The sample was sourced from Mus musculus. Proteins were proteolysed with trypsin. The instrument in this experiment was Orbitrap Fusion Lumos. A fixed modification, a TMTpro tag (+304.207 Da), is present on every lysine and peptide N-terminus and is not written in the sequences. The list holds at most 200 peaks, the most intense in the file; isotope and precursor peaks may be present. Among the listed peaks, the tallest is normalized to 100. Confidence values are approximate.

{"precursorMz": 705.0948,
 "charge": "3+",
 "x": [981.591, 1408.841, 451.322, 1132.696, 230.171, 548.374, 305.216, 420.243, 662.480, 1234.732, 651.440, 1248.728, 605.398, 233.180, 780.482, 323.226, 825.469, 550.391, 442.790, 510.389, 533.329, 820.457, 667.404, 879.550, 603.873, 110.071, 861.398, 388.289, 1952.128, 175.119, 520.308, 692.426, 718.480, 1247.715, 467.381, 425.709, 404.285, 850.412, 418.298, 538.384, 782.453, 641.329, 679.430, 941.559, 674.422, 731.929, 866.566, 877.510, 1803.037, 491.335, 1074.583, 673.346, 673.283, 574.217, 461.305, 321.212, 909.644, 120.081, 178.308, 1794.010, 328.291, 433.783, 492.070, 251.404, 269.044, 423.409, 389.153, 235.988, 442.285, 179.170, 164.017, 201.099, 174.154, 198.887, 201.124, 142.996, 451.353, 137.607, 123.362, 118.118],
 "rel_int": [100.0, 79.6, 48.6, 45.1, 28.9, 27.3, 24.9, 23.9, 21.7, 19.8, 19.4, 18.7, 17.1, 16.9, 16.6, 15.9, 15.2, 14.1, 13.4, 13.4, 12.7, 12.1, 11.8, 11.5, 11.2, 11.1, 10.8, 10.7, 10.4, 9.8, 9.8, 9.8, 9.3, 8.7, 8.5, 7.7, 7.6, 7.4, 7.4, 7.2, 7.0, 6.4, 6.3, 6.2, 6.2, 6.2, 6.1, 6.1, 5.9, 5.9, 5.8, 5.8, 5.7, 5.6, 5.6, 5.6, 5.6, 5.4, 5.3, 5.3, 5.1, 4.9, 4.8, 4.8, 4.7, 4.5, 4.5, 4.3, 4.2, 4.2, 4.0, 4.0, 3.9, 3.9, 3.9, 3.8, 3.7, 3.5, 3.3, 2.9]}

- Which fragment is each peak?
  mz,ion
451.322,y1
550.391,y2
651.440,y3
780.482,y4
879.550,y5
1132.696,y8
1247.715,y9
866.566,b2
433.783,b2²⁺
981.591,b3
1234.732,b6
667.404,b7²⁺
731.929,b8²⁺
782.453,b9²⁺
305.216,cleaved tag

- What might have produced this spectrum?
  KEN[+0.9840]GPVVETVK - 98%

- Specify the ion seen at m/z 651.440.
  mz=651.440; ion=y3; description=the last 3 residues (TVK), charge 1+

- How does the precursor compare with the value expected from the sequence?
  Referenced to the computed m/z of 705.0943, the error is +0.6 ppm.

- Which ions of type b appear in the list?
  b2, b3, b6, b7, b8 and b9.

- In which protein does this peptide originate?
  Polyribonucleotide nucleotidyltransferase 1, mitochondrial (Pnpt1, Q8K1R3), residues 601 to 611.